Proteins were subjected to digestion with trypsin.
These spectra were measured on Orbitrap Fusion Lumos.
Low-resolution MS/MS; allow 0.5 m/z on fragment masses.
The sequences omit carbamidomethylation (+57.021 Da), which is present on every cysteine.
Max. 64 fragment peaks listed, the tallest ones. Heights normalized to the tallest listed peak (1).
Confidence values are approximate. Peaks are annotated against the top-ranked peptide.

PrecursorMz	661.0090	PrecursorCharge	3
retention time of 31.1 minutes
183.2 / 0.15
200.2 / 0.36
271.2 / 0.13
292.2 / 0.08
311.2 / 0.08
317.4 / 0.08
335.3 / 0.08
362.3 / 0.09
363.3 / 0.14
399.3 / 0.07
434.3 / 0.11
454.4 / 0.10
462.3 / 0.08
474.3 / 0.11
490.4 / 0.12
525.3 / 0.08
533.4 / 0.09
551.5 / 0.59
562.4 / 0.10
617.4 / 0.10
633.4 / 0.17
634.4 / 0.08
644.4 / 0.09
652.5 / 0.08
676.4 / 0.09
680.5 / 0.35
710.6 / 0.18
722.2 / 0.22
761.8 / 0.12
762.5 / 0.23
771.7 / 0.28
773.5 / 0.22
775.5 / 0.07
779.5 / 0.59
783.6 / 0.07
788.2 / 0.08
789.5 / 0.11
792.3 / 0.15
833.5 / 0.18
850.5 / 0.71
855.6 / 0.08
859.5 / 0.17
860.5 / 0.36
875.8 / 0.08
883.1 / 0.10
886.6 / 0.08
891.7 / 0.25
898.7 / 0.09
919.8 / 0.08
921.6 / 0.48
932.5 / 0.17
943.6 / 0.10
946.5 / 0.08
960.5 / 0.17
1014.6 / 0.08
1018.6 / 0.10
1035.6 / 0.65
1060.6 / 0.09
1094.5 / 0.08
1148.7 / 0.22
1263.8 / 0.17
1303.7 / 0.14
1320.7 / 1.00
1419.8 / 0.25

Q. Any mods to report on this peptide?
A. Negative.

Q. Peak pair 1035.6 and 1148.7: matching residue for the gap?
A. That is a gap of 113.1, so it matches leucine or isoleucine (L/I) (residue mass 113.1).

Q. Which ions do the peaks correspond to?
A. 317.4: y3 +GLK, 454.4: y4 +H, 551.5: y5 +P, 680.5: y6 +E, 779.5: y7 +V, 850.5: y8 +A, 921.6: y9 +A, 1035.6: y10 +N, 1148.7: y11 +L, 1263.8: y12 +D, 1320.7: y13 +G, 1419.8: y14 +V, 710.6: y14²⁺, 792.3: y15²⁺ +Y, 891.7: y18²⁺ +AGA, 200.2: b2 +AQ, 271.2: b3 +A, 399.3: b5 +GA, 562.4: b6 +Y, 833.5: b9 +VGD, 946.5: b10 +L, 1060.6: b11 +N, 533.4: y5-H2O, 762.5: y7-NH3, 1018.6: y10-NH3, 1303.7: y13-NH3, 183.2: b2-NH3, 311.2: b4-NH3, 644.4: b7-NH3, 633.4: a7

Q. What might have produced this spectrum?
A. AQAGAYVGDLNAAVEPHGLK
Posterior probability: 0.99

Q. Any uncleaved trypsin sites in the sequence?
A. It has none.